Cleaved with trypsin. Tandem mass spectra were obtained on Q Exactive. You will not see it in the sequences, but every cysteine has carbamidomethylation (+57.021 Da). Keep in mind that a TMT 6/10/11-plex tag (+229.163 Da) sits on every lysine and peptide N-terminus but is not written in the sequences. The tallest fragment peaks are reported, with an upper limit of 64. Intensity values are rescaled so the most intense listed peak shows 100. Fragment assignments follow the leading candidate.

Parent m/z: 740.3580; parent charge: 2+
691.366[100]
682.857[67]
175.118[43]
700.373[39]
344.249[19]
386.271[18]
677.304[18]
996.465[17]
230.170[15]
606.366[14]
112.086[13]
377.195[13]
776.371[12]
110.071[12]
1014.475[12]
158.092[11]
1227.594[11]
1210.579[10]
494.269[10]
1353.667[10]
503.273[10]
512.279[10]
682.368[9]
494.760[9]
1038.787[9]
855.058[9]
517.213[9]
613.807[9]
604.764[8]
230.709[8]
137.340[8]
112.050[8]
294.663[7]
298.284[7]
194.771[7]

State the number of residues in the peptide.
The peptide is 11 residues long.

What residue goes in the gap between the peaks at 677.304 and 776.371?
The gap is 99.067, which matches valine (V), residue mass 99.068.

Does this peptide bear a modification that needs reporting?
Yes. Modification list: phosphorylation on T3.

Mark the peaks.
{"175.118": "y1 +R", "377.195": "y3 +MA", "677.304": "y7", "776.371": "y8 +V", "386.271": "b1 +R", "158.092": "y1-NH3", "996.465": "y10-H3PO4", "606.366": "b3-H3PO4", "503.273": "b8-H3PO4 2+", "691.366": "precursor-H3PO4 2+", "110.071": "imm. H", "112.086": "imm. R-NH3", "230.170": "intact tag"}

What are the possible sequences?
- RHT[Phospho]VGGGEMAR (confidence 99%)

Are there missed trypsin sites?
Missed cleavage count: 1; located after R1.